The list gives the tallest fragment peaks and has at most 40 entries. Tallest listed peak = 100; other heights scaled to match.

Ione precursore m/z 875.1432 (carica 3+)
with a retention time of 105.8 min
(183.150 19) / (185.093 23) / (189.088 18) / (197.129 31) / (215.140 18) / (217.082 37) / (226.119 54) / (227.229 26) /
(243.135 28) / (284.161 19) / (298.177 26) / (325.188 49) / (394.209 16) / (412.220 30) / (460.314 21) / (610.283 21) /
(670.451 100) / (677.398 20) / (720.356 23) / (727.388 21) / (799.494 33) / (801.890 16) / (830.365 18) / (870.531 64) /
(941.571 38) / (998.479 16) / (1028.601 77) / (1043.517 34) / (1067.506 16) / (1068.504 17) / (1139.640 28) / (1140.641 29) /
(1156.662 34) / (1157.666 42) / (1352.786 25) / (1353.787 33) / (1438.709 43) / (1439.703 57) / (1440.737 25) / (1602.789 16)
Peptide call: SEAGPSVEQLSVSPVQSAAEPLSLLK, probability 90%
Modified residues: none; Molecular formula: C114H191N29O41; Calculated mass: 2622.3752 Da; Error: +12.4 ppm; Intensity explained: 70%; Bonds covered: 10 of 25; Measured neutral mass: 2622.408 Da; Order not fixed by the main ion series: S1-E2, A3-L10, S11-S13, P14-V15, P21-L22, S23-K26
Peaks accounted for:
460.314: y(4)+
670.451: y(6)+
799.494: y(7)+
870.531: y(8)+
941.571: y(9)+
1028.601: y(10)+
1156.662: y(11)+
1352.786: y(13)+
217.082: b(2)+
998.479: b(10)+
1139.640: y(11)-NH3+
610.283: b(7)-H2O+
1067.506: b(11)-H2O+
189.088: a(2)+
185.093: internal-PS
197.129: internal-PV
226.119: internal-AGP
284.161: internal-PSV
298.177: internal-PLS
325.188: internal-PVQ
412.220: internal-SPVQ
1068.504: b(11)-H2O+ iso1
1140.641: y(11)-NH3+ iso1
1157.666: y(11)+ iso1
1353.787: y(13)+ iso1

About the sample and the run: Species sampled: Danio rerio. Proteins were digested with trypsin. Fragmentation was carried out by HCD.